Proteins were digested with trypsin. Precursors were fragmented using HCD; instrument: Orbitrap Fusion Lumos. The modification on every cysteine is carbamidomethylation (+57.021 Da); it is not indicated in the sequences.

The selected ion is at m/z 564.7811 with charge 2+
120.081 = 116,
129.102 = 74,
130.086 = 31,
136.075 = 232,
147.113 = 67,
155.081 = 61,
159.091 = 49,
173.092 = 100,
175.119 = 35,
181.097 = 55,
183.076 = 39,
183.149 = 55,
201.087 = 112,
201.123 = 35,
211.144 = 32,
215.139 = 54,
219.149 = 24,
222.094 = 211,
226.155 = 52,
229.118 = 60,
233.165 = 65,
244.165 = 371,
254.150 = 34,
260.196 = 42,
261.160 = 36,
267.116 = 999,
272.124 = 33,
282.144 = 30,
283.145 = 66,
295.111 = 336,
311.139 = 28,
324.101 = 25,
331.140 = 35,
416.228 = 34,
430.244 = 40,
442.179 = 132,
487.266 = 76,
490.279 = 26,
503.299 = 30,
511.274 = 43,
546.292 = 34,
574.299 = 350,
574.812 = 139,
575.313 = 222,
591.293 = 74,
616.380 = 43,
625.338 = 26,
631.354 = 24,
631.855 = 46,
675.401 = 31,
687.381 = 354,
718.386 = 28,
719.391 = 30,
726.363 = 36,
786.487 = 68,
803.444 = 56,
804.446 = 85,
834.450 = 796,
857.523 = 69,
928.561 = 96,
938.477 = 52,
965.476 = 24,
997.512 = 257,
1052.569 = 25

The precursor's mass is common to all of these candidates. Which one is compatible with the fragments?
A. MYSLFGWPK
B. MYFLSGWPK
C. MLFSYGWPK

The peptide is MYFLSGWPK (B).

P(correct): 0.99
Identified fragments: {"y1": 147.113, "y2": 244.165, "y3": 430.244, "y4": 487.266, "y5": 574.299, "y6": 687.381, "y7": 834.450, "y8": 997.512, "b2": 295.111, "b3": 442.179, "y1-H2O": 129.102, "y1-NH3": 130.086, "y2-H2O": 226.155, "a2": 267.116, "int LS": 201.123, "int FL-CO": 233.165, "int FL": 261.160, "int YF-CO": 283.145, "int YF": 311.139, "int SGW": 331.140, "immonium F": 120.081, "immonium Y": 136.075, "immonium W": 159.091}